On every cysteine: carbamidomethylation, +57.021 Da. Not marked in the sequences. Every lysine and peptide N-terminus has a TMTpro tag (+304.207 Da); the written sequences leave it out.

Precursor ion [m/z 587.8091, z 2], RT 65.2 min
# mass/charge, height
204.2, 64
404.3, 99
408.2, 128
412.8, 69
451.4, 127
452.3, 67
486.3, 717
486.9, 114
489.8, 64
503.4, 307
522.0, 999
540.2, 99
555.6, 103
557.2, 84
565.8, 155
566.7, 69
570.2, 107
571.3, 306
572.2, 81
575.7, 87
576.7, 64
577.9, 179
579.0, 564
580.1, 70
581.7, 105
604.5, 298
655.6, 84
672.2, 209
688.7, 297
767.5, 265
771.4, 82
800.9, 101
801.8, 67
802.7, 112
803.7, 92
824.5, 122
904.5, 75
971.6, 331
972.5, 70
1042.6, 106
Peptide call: VVTYGM[Oxidation]AN 99%
Elemental formula: C45[13C]7H84N10[15N]2O16S | Monoisotopic mass: 1173.6025 Da | Mass error: +1.0 ppm | Share of listed intensity explained: 42% | Bond coverage: 7 of 7
Annotated peaks:
204.2 → y2
408.2 → y4
571.3 → y5
672.2 → y6
771.4 → y7
404.3 → b1
503.4 → b2
604.5 → b3
767.5 → b4
824.5 → b5
971.6 → b6
1042.6 → b7
579.0 → precursor-H2O++
572.2 → y5 iso1
972.5 → b6 iso1

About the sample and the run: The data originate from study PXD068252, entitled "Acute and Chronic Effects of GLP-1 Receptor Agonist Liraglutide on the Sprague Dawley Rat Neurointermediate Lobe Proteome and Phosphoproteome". Organism(s): Rattus norvegicus. Sample conditions: material: neurointermediate lobe of pituitary; strain: Sprague Dawley; fraction: 10. Protease used: trypsin. Run on Orbitrap Fusion Lumos, fragmented with CID. Fragment m/z values are accurate only to about 0.5.